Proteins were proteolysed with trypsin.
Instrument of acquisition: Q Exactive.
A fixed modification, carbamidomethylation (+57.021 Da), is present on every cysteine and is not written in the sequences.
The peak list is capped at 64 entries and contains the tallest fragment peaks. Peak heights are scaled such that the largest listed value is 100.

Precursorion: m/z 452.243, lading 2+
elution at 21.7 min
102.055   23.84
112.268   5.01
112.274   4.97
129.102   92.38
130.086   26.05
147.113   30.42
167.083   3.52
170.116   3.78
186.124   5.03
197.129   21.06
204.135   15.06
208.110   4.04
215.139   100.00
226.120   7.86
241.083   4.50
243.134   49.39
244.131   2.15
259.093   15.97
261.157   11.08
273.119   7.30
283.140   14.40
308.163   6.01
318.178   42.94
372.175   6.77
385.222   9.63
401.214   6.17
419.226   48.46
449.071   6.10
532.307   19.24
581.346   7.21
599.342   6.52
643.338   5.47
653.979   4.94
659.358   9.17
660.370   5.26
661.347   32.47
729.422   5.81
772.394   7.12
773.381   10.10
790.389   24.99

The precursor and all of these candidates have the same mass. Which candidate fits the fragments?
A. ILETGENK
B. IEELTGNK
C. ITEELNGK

Answer: B

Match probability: 99%
Peak identities:
102.055 Imm-E
129.102 y1-H2O
130.086 y1-NH3
147.113 y1
215.139 a2
241.083 int(EE-H2O)
243.134 b2
244.131 y2-NH3
259.093 int(EE)
261.157 y2
273.119 int(TGN)
318.178 y3
372.175 b3
401.214 y4-H2O
419.226 y4
532.307 y5
643.338 b6
661.347 y6
772.394 y7-H2O
773.381 y7-NH3
790.389 y7